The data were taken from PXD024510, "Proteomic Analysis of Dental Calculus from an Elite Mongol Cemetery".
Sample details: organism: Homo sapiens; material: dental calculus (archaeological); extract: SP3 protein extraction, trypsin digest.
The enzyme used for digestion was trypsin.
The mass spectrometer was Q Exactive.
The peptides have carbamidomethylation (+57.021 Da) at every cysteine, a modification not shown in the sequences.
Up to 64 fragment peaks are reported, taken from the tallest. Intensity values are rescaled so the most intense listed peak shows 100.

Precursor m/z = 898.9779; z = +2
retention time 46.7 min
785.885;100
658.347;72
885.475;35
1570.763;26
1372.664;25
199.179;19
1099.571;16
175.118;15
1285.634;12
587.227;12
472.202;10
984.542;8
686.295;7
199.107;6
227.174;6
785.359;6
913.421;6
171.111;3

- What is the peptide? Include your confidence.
  IIPTSGEDVVQPLSADR [99%]

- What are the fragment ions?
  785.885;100 y15++
658.347;72 y6
885.475;35 y8
1570.763;26 y15
1372.664;25 y13
199.179;19 a2
1099.571;16 y10
175.118;15 y1
1285.634;12 y12
587.227;12 PTSGED internal
472.202;10 PTSGE internal
984.542;8 y9
686.295;7 n/a
199.107;6 PT internal
227.174;6 b2
785.359;6 n/a
913.421;6 n/a
171.111;3 PT-CO internal

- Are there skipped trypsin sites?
  Zero missed sites.

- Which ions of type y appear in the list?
  y1, y6, y8, y9, y10, y12, y13 and y15.

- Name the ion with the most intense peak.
  That peak, m/z 785.885, is y15++: the last 15 residues (PTSGEDVVQPLSADR), charge 2+.